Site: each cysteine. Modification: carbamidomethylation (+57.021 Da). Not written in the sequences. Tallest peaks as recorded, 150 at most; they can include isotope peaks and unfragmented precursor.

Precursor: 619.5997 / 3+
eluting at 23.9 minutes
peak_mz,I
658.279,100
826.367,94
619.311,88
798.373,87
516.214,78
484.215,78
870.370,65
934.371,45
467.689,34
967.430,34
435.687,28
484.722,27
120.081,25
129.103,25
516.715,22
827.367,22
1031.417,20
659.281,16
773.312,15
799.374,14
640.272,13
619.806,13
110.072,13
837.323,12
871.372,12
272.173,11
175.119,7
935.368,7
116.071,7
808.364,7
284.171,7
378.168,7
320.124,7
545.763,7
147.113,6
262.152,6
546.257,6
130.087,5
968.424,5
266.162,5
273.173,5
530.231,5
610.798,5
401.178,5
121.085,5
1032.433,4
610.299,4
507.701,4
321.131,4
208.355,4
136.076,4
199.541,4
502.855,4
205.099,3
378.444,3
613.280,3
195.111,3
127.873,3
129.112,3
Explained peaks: 110.07 -> Imm-H, 129.11 -> Imm-R, 175.12 -> y1, 195.11 -> internal PP, 262.15 -> y2, 378.17 -> b7++, 401.18 -> b3, 435.69 -> y7-CH4SO++, 467.69 -> y7++, 484.22 -> y8-CH4SO++, 484.72 -> y8-CH4SO++ isotope, 507.70 -> y8-NH3++, 516.21 -> y8++, 516.72 -> y8++ isotope, 640.27 -> b6-H2O, 658.28 -> b6, 659.28 -> b6 isotope, 798.37 -> a8, 799.37 -> a8 isotope, 808.36 -> b8-H2O, 826.37 -> b8, 827.37 -> b8 isotope, 837.32 -> y6, 870.37 -> y7-CH4SO, 871.37 -> y7-CH4SO isotope, 934.37 -> y7, 935.37 -> y7 isotope, 967.43 -> y8-CH4SO, 1031.42 -> y8
Top candidate: ERDEAGPAPPCMM(+15.99)HSR (0.60); else ERDEAGPAPPCM(+15.99)MHSR (0.40)
Source protein: Tubulointerstitial nephritis antigen-like (TINAGL1, Q9GZM7)

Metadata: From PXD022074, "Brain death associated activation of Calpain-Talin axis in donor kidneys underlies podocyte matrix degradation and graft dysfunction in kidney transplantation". Species: Homo sapiens. Peptides were generated by digestion with trypsin. Instrument = Q Exactive HF.